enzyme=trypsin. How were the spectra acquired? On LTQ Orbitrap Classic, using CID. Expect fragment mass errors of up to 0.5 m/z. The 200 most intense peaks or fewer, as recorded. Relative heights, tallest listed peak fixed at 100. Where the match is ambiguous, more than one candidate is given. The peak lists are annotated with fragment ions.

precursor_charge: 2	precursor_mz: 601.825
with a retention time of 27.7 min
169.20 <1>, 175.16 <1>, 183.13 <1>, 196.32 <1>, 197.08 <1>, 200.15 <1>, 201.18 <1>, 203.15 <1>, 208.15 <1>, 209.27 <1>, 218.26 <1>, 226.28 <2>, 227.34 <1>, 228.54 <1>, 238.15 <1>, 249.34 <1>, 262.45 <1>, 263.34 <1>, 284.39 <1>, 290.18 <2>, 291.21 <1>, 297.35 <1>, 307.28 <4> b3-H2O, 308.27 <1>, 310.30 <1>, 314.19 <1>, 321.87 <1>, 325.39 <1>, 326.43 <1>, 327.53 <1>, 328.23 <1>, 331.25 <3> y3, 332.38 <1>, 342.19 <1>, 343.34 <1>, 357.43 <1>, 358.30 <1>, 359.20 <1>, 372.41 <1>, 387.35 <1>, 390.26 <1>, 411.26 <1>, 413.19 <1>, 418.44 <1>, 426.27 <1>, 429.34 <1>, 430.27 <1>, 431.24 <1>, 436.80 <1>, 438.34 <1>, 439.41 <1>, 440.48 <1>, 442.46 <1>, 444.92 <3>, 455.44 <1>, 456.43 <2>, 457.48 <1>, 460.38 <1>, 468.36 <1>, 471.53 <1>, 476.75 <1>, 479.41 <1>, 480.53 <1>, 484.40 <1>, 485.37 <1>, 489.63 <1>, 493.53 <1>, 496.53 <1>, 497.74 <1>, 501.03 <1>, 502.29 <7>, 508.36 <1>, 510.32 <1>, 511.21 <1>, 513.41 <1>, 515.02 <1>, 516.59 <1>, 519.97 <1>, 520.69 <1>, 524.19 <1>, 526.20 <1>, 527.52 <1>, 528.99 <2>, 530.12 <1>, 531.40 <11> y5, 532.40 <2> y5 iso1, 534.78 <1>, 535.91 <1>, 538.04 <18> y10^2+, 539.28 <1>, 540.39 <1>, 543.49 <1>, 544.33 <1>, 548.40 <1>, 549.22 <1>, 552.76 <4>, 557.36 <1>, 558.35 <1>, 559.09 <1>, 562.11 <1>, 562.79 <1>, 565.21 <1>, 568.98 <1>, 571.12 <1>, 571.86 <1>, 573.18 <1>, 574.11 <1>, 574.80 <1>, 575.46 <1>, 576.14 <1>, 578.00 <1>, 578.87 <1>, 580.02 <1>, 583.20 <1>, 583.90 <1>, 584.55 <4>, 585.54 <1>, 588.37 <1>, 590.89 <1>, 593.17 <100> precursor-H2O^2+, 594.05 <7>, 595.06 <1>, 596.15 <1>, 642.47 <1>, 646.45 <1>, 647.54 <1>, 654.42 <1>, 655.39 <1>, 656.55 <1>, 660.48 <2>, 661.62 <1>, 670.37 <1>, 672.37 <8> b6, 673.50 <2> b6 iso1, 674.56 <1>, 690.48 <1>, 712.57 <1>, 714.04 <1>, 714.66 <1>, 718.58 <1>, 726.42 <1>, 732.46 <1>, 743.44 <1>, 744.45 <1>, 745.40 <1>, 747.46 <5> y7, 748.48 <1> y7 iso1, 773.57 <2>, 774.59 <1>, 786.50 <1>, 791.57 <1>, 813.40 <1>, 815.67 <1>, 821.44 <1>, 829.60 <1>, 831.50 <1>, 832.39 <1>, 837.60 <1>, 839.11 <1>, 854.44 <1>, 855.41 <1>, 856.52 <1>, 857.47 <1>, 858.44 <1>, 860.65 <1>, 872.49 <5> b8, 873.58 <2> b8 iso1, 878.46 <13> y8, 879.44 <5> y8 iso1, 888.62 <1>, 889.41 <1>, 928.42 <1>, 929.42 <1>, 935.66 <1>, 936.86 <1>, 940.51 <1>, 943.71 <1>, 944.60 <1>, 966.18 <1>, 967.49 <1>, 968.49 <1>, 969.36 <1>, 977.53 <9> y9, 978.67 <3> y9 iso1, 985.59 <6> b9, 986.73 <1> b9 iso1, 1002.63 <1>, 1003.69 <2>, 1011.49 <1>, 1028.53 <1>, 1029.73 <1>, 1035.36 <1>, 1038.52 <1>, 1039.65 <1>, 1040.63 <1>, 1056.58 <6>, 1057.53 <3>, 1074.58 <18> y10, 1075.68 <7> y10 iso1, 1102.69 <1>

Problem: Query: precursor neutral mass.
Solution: Mass (neutral) 1201.635 Da, computed as (m/z − 1.00728) × 2.

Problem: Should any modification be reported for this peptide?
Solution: Nope.

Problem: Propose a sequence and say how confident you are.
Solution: KPVMTDAEIAK [near certain]

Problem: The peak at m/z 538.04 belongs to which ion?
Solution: That's y10^2+ at m/z 538.04, in other words the last 10 residues (PVMTDAEIAK), charge 2+.

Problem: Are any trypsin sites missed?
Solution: Count: 0.